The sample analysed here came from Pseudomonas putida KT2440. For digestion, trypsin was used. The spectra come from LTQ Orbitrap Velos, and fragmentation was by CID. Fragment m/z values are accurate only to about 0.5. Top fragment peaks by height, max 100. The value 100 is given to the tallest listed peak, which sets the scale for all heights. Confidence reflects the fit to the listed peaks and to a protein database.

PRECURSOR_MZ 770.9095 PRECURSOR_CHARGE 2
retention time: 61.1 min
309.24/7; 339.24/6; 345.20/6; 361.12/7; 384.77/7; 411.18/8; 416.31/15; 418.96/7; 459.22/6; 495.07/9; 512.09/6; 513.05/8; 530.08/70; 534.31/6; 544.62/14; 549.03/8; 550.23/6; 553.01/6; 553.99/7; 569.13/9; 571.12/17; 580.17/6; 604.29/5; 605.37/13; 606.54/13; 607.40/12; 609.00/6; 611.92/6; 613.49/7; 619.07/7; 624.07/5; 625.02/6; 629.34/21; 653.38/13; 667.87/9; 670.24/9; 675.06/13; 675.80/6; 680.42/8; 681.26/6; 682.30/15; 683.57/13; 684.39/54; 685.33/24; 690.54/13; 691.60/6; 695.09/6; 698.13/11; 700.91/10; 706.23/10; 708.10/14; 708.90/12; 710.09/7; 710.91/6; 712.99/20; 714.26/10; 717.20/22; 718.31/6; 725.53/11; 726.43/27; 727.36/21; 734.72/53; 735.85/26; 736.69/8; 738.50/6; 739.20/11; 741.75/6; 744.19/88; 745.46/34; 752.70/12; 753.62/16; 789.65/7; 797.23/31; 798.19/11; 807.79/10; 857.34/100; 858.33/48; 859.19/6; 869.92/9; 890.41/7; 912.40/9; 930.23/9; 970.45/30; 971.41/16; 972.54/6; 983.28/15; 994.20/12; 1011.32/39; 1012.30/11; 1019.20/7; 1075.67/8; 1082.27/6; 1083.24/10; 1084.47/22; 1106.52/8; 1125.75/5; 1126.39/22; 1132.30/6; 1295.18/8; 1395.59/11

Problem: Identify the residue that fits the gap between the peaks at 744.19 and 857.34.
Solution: Gap: 113.15 | Match: leucine or isoleucine (L/I) | Residue mass: 113.08

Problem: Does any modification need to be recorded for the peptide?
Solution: No, none.

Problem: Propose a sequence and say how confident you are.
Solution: DGADVLLLDVPQASK
Confidence: 0.99

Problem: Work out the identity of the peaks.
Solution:
512.09 y5-H2O
513.05 y5-NH3
530.08 y5
553.01 b6-H2O
571.12 b6
629.34 y6
684.39 b7
685.33 b7 isotope
744.19 y7
797.23 b8
798.19 b8 isotope
857.34 y8
858.33 y8 isotope
912.40 b9
970.45 y9
971.41 y9 isotope
1011.32 b10
1012.30 b10 isotope

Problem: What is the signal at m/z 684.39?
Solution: m/z 684.39 represents b7, namely the first 7 residues (DGADVLL), charge 1+.

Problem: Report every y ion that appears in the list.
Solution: y5, y6, y7, y8 and y9.

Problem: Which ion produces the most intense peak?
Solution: m/z 857.34 is identified as y8, representing the last 8 residues (LDVPQASK), charge 1+.